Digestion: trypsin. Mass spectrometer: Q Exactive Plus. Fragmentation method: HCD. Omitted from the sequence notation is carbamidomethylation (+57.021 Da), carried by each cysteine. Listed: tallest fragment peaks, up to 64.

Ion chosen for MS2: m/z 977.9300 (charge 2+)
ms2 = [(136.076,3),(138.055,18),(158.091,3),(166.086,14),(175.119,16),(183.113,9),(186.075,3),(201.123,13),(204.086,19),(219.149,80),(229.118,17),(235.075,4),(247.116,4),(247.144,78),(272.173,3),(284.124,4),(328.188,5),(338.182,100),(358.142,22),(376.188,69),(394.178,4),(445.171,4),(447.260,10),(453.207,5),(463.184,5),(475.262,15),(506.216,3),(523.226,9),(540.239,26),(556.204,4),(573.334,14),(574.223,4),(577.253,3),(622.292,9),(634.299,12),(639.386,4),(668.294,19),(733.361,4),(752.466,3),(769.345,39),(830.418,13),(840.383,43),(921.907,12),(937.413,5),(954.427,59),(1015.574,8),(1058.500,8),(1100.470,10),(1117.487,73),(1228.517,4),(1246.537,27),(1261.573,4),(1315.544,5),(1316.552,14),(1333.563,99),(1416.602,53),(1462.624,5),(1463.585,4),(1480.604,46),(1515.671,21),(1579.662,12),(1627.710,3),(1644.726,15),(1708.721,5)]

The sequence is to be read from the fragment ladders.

Precursor neutral mass is 1953.845 Da (m/z 977.9300, charge state 2+).

Starting from water plus a proton (19.018), the y series reads from the C-terminus:
y1 175.119: +156.101 = R
y2 338.182: +163.063 = Y
y3 453.207: +115.025 = D
y4 540.239: +87.032 = S
y5 668.294: +128.055 = Q
y6 769.345: +101.051 = T
y7 840.383: +71.038 = A
y8 954.427: +114.044 = N
y9 1117.487: +163.060 = Y
y10 1246.537: +129.050 = E
y11 1333.563: +87.026 = S
y12 1480.604: +147.041 = M(+15.99)
y13 1579.662: +99.058 = V
y14 1708.721: +129.059 = E
From the last y ion to the whole peptide (MH+): 246.13 = a gap (could be F + V, in either order)

Beginning at a proton (1.007), read the b ions from the N-terminus:
b2 247.144: +246.137 = a gap (could be F + V, in either order)
b3 376.188: +129.044 = E
b4 475.262: +99.074 = V
b5 622.292: +147.030 = M(+15.99)

Combined: (246.137 Da)EVM[Oxidation]SEYNATQSDYR. These steps give only the mass of each gap.

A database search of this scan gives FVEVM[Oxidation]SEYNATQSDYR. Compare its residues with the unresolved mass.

The gap of 246.137 is FV, calculated 246.137.
The whole peptide comes to 1953.841 Da, against 1953.845 measured.

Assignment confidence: confident
Identified fragments:
y1	175.119
y2	338.182
y3	453.207
y4	540.239
y5	668.294
y6	769.345
y7	840.383
y8	954.427
y9	1117.487
y10	1246.537
y11	1333.563
y12	1480.604
y13	1579.662
y14	1708.721
b2	247.144
b3	376.188
b4	475.262
b5	622.292
y1-NH3	158.091
y8-NH3	937.413
y9-NH3	1100.470
y10-H2O	1228.517
y11-H2O	1315.544
y11-NH3	1316.552
y12-CH4SO	1416.602
y12-NH3	1463.585
y13-CH4SO	1515.671
a2	219.149
a4	447.260
VE-CO internal	201.123
VE internal	229.118
M[Oxidation]S internal	235.075
VEV internal	328.188
EVM[Oxidation]S internal	463.184
imm. Y	136.076